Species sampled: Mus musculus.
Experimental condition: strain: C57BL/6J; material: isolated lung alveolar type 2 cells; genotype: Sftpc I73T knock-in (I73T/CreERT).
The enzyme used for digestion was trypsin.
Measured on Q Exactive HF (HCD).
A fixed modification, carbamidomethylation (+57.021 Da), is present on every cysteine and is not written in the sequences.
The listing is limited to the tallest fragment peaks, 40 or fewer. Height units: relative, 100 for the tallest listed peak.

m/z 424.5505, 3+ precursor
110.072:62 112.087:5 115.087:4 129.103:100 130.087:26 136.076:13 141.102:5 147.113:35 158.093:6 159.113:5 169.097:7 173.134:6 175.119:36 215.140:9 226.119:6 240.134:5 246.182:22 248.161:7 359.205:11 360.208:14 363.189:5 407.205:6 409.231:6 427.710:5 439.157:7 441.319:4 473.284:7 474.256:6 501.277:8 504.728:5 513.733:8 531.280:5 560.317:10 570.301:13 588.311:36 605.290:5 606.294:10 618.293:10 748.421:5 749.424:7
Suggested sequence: RSVSASHEGDVK [very high, 99%]
Modifications: none
Mass error: +2.4 ppm
Bond coverage: 6 of 11
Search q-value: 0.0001
Protein match: Delta(14)-sterol reductase LBR (Lbr, Q3U9G9)
Position in protein: 100-111
Observed mass: 1270.630 Da
Order not shown by the fragments: R1-A5, G9-D10
Ion assignments: 147.11 y1 | 246.18 y2 | 501.28 b5 | 588.31 b6 | 363.19 b7^2 | 427.71 b8^2 | 513.73 b10^2 | 129.10 y1-H2O | 130.09 y1-NH3 | 570.30 b6-H2O | 504.73 b10-H2O^2 | 473.28 a5 | 560.32 a6 | 439.16 internal HEGD | 110.07 imm H | 112.09 imm R-NH3